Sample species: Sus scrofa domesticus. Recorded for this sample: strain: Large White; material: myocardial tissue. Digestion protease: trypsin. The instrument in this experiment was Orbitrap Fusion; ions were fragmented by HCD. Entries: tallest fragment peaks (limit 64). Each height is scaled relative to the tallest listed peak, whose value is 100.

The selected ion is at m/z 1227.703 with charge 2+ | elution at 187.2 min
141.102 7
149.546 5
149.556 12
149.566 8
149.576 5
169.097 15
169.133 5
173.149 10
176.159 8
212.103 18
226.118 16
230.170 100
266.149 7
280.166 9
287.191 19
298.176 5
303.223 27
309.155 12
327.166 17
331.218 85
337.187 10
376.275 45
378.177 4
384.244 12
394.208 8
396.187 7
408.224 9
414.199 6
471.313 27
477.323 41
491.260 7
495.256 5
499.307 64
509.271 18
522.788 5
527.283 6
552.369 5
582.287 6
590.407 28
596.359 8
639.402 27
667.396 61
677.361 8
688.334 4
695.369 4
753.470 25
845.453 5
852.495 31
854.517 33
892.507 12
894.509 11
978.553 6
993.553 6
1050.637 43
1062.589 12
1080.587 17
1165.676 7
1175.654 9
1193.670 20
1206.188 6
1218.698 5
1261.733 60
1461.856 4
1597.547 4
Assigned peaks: 376.275 (y1), 477.323 (y2), 590.407 (y3), 753.470 (y4), 854.517 (y5), 1050.637 (y7), 1261.733 (y9), 1461.856 (y11), 894.509 (y14++), 978.553 (y16++), 1062.589 (y18++), 331.218 (b1), 499.307 (b3), 596.359 (b4), 667.396 (b5), 892.507 (b7), 993.553 (b8), 1080.587 (b9), 1193.670 (b10), 1175.654 (b10-H2O), 303.223 (a1), 471.313 (a3), 639.402 (a5), 1165.676 (a10), 1218.698 (prec-H2O++), 141.102 (int(PA-CO)), 169.097 (int(PA)), 212.103 (int(PN)), 226.118 (int(PQ)), 266.149 (int(PAP)), 280.166 (int(SLP-H2O)), 298.176 (int(SLP)), 309.155 (int(PNP)), 327.166 (int(PQT)), 337.187 (int(PAPA)), 394.208 (int(PAPQ)), 408.224 (int(PNPV)), 414.199 (int(PQTS)), 495.256 (int(PAPQT)), 509.271 (int(PNPVT)), 527.283 (int(PQTSL)), 582.287 (int(PAPQTS)), 230.170 (intact tag)
Proposed sequence: (tmt)-TPAPAPQTSLPNPVTYLTK(tmt), probability 99%
Molecular formula: C107[13C]8H186N24[15N]2O32
Monoisotopic mass: 2453.3936 Da
Bonds covered: 14 of 18
Precursor neutral mass: 2453.391 Da